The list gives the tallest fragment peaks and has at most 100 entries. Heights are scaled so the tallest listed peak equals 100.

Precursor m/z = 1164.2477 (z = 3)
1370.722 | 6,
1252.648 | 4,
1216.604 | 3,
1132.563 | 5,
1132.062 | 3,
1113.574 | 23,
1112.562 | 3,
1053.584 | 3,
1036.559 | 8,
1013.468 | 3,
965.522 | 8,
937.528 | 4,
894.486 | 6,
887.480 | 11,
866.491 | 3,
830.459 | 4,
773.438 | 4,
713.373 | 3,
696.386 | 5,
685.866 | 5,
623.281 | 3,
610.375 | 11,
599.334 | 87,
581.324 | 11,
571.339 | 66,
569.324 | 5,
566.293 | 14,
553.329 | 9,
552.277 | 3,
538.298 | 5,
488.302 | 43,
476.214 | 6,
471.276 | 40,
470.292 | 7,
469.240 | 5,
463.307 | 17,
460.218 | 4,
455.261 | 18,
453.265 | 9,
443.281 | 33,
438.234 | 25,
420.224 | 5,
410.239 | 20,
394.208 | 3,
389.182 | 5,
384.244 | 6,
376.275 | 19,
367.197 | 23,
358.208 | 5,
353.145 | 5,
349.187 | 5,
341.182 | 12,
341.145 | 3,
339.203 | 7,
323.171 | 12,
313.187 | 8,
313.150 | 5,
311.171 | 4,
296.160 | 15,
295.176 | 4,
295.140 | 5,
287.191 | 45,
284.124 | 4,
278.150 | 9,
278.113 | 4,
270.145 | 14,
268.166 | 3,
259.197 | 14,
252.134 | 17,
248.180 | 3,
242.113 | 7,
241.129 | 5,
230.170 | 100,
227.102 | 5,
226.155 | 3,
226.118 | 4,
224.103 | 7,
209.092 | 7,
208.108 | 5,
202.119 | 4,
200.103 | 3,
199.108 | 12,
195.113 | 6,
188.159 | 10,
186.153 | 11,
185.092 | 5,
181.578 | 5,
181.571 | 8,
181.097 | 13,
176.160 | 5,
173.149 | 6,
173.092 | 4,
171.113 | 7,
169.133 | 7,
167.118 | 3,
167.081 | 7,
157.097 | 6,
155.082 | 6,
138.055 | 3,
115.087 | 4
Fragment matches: 230.170 tag ion; 599.334 b4; 571.339 a4; 287.191 b1; 471.276 b3; 443.281 a3; 438.234 int. PPTAA; 367.197 int. PPTA; 1113.574 y8; 376.275 y1; 252.134 int. PTA-H2O; 463.307 y2; 296.160 int. PPT; 259.197 a1; 566.293 int. PPTAAQ; 270.145 int. PTA; 341.182 int. PTAA; 323.171 int. QPP; 887.480 y6; 581.324 b4-H2O; 610.375 y3; 278.150 int. PPT-H2O; 453.265 b3-H2O; 965.522 b8; 1036.559 b9; 224.103 int. PSG-H2O; 242.113 int. PSG; 894.486 b7; 384.244 b2; 1370.722 y10; 295.140 int. PSQ-H2O; 696.386 b5; 313.150 int. PSQ; 685.866 y10²⁺; 469.240 int. PTAAQ; 311.171 int. PVN; 830.459 y5; 278.113 int. GGY; 284.124 int. PEG; 773.438 y4; 937.528 a8; 1252.648 y9-NH3; 341.145 int. PEGG; 866.491 a7; 552.277 int. PSGPVN
Proposed peptides: {"(tmt)-GPSQPPTAAQPSGPVNM(ox)EETRPEGGYFSK(tmt)": "secure"}
Modifications: a TMT 6/10/11-plex tag on the N-terminus, oxidation on M17 and a TMT 6/10/11-plex tag on K29 | Calculated monoisotopic mass: 3489.7240 Da | Error: -0.8 ppm | Matched intensity: 67% | Bond coverage: 16 of 28 | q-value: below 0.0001 | Protein: PALM2-AKAP2 fusion protein (Pakap, O54931) | Protein positions: 871-899

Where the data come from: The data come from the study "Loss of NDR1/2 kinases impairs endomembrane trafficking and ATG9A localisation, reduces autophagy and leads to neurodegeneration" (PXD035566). Biological source: Mus musculus. Experimental condition: strain: C57BL/6J background; material: hippocampus; time: postnatal day 20; extract: total proteome (phospho-enrichment flow-through), high-pH reversed-phase fraction; tmt mix: 5 control and 5 Ndr1/2 double knockout hippocampi; fraction: high-pH fraction 4. Protease used: trypsin. For these measurements the instrument was Orbitrap Eclipse and fragmentation was done by HCD.